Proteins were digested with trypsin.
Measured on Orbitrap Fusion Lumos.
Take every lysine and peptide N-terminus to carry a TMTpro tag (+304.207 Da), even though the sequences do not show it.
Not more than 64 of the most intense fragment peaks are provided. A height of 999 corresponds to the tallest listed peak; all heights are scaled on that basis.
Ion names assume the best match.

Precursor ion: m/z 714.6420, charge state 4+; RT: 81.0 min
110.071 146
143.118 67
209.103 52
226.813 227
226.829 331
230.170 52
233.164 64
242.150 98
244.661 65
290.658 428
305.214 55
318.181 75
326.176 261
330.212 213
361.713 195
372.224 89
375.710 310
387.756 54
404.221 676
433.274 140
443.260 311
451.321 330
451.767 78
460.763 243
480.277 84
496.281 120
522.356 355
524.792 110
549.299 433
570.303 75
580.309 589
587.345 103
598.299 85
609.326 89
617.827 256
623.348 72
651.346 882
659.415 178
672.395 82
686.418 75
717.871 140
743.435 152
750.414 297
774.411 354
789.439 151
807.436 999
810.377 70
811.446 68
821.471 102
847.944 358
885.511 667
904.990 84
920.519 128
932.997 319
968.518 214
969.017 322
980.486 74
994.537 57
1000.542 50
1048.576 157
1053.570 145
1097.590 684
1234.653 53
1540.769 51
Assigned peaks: y1 451.321; y2 522.356; y3 659.415; y3++ 330.212; y5 885.511; y5++ 443.260; y6 1000.542; y7 1097.590; y7++ 549.299; y8 1234.653; y8++ 617.827; y10++ 717.871; y11++ 774.411; y12++ 847.944; y14++ 932.997; y15++ 968.518; y17++ 1053.570; b2 433.274; b3 580.309; b4 651.346; b5 750.414; b6 807.436; b7 920.519; b9 1048.576; b4-CH4SO 587.345; b5-CH4SO 686.418; b6-CH4SO 743.435; a4 623.348; internal-AH 209.103; internal-GLA 242.150; internal-GLF 318.181; immonium H 110.071; cleaved tag 305.214; y15++ iso1 969.017
Peptide candidates: {"AGM[Oxidation]AVGLAGLFIEAHPDPEHAK": "99%"}
PTMs: oxidation on M3
Chemical formula: C116[13C]14H205N29[15N]4O36S
Monoisotopic mass: 2854.5297 Da
Explained intensity: 68%
Cleavages seen: 18 of 21
Residues the ladder does not order: A1-G2, E13-A14, P18-E19